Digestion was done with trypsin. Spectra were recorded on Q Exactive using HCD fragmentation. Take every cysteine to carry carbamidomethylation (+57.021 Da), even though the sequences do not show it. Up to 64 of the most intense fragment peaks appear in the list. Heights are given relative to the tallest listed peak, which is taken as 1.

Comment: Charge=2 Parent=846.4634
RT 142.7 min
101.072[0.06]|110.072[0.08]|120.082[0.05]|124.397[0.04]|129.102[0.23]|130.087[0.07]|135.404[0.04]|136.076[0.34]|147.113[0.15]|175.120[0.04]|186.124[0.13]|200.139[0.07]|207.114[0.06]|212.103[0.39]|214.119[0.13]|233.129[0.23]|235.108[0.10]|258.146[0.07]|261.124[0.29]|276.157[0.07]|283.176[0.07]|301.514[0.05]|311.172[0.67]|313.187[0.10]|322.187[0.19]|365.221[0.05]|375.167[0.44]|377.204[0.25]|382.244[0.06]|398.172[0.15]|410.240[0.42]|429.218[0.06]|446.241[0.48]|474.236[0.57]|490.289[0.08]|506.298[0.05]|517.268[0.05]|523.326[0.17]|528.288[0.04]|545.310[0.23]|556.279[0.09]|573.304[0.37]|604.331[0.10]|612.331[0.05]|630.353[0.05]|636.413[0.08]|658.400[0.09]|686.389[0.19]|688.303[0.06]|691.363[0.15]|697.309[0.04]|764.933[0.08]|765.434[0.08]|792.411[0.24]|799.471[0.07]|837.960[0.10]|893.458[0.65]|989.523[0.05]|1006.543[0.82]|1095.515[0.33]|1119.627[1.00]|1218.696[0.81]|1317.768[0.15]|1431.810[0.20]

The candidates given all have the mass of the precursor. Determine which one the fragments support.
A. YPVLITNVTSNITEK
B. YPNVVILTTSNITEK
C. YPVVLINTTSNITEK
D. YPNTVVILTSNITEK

Final answer: B, YPNVVILTTSNITEK. Series b and y, matched ions: 11 for A, 20 for B, 12 for C and 12 for D.

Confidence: 0.99
Ion assignments: y1 +K at 147.113 | y2 +E at 276.157 | y3 +T at 377.204 | y4 +I at 490.289 | y5 +N at 604.331 | y6 +S at 691.363 | y7 +T at 792.411 | y8 +T at 893.458 | y9 +L at 1006.543 | y10 +I at 1119.627 | y11 +V at 1218.696 | y12 +V at 1317.768 | y13 +N at 1431.810 | y14++ +P at 764.933 | b2 +YP at 261.124 | b3 +N at 375.167 | b4 +V at 474.236 | b5 +V at 573.304 | b6 +I at 686.389 | b7 +L at 799.471 | y1-H2O at 129.102 | y1-NH3 at 130.087 | y2-H2O at 258.146 | y9-NH3 at 989.523 | b5-NH3 at 556.279 | a2 at 233.129 | a4 at 446.241 | a5 at 545.310 | precursor-NH3++ at 837.960 | int. NV-CO at 186.124 | int. PN at 212.103 | int. NV at 214.119 | int. PNV at 311.172 | int. NVV at 313.187 | int. PNVV at 410.240 | int. PNVVI at 523.326 | int. PNVVIL at 636.413 | Y immonium at 136.076 | y14++ isotope at 765.434